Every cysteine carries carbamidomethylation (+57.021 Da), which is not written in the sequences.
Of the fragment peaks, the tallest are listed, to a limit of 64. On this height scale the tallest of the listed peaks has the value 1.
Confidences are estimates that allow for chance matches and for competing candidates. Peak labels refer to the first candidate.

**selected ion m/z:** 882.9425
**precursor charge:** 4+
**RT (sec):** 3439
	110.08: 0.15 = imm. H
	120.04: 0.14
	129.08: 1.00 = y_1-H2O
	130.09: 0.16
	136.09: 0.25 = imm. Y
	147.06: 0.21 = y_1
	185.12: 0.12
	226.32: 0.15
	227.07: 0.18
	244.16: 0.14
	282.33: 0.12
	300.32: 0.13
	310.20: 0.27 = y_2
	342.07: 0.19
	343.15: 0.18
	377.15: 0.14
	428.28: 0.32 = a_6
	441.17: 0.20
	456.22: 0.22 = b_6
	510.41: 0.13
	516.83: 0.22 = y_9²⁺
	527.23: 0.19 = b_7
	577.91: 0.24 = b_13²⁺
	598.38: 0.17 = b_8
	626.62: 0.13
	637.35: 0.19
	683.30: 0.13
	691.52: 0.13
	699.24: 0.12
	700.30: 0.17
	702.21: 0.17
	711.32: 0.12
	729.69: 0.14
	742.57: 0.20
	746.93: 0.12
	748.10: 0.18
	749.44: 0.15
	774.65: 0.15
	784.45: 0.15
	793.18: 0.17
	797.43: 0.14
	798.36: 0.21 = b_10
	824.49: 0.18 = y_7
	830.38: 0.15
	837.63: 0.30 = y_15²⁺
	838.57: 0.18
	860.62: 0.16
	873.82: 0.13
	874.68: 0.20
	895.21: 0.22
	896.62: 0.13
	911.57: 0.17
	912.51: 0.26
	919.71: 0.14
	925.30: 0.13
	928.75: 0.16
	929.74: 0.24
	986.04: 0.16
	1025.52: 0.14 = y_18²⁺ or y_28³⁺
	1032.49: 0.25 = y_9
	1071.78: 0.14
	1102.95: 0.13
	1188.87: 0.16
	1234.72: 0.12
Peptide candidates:
1) GGKGGVAAEALKDPEVCTDPTQLTTHAMGVNIYK | 99%
Modified residues: only the fixed ones
Chemical formula: C151H246N42O51S2
Calculated monoisotopic mass: 3527.7389 Da
Mass error: +0.6 ppm
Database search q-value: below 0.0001
Protein: Large ribosomal subunit protein mL54 (Mrpl54, Q9CPW3)
Location: 43-76
Measured neutral mass: 3527.741 Da

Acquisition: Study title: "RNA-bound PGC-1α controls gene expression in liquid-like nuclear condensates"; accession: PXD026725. Species sampled: Mus musculus. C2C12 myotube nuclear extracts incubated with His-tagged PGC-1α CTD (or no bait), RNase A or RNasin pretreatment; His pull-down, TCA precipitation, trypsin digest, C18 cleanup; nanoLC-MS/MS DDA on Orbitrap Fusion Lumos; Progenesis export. The protease here was trypsin. MS2 resolution: low (0.5 m/z tolerance).